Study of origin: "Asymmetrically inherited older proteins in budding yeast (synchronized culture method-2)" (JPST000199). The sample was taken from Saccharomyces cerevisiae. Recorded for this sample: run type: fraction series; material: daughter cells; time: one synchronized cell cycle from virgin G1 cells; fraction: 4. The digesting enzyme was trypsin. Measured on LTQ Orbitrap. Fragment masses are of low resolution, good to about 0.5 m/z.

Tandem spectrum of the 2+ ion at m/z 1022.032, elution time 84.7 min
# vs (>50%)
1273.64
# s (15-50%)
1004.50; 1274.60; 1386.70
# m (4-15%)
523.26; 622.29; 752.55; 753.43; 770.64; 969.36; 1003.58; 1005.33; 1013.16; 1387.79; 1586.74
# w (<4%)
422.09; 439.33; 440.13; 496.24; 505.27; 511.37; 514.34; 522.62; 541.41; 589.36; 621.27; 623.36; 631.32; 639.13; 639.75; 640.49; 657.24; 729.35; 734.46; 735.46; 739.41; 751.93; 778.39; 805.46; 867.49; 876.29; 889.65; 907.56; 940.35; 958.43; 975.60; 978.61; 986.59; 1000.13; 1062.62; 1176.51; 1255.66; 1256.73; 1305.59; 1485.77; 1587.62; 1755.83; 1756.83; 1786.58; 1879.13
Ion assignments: 589.36 y5, 805.46 y7, 975.60 y9, 1062.62 y10, 1273.64 y12, 1386.70 y13, 1485.77 y14, 1586.74 y15, 657.24 b6, 770.64 b7, 1255.66 y12-H2O, 734.46 y14-H2O^2+, 640.49 b6-NH3, 752.55 b7-H2O, 1013.16 precursor-H2O^2+, 1274.60 y12 M+1, 1387.79 y13 M+1, 1587.62 y15 M+1
Best hit: QQSITVIPNSGLSEEEIAK
How sure: 0.99
Not ruled out: nothing close
Chemical formula: C87H147N23O33
Monoisotopic mass: 2042.0532 Da
Bonds covered: 8 of 18
Precursor neutral mass: 2042.049 Da